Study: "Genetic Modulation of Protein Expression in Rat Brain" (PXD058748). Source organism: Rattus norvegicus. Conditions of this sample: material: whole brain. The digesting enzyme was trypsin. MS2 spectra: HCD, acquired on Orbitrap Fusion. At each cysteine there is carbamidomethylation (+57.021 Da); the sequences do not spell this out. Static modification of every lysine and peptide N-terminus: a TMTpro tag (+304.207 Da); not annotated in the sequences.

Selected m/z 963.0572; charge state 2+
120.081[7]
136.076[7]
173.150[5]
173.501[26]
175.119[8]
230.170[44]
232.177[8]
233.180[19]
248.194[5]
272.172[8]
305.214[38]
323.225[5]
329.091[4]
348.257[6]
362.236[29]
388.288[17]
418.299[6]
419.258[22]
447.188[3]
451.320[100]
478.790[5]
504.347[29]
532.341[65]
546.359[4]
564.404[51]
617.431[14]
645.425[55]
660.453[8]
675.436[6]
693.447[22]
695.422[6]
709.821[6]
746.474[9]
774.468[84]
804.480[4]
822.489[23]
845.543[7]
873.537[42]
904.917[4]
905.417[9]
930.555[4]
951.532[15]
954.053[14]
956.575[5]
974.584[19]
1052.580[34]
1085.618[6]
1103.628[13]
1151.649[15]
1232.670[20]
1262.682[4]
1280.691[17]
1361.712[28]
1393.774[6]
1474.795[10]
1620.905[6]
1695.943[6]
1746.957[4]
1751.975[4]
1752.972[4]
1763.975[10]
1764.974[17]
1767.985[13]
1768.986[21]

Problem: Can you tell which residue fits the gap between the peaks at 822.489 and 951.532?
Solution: The spacing comes out at 129.043. That corresponds to glutamate (E), residue mass 129.043.

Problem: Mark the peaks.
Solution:
m/z 451.320: y1
m/z 564.404: y2
m/z 693.447: y3
m/z 822.489: y4
m/z 951.532: y5
m/z 1052.580: y6
m/z 1151.649: y7
m/z 1280.691: y8
m/z 1393.774: y9
m/z 362.236: b1
m/z 419.258: b2
m/z 532.341: b3
m/z 645.425: b4
m/z 774.468: b5
m/z 873.537: b6
m/z 974.584: b7
m/z 1103.628: b8
m/z 1232.670: b9
m/z 1361.712: b10
m/z 1474.795: b11
m/z 675.436: y3-H2O
m/z 804.480: y4-H2O
m/z 1262.682: y8-H2O
m/z 956.575: b7-H2O
m/z 1085.618: b8-H2O
m/z 504.347: a3
m/z 617.431: a4
m/z 746.474: a5
m/z 845.543: a6
m/z 954.053: prec-H2O 2+
m/z 305.214: tag ion

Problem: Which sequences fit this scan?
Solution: GGLIEVTEEELK (0.99)

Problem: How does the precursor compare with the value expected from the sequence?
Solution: The calculated m/z is 963.0580, so the error is -0.8 ppm.

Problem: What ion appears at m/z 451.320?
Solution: At m/z 451.320 the ion is y1, which denotes the last residue (K), charge 1+.

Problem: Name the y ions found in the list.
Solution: y1, y2, y3, y4, y5, y6, y7, y8 and y9.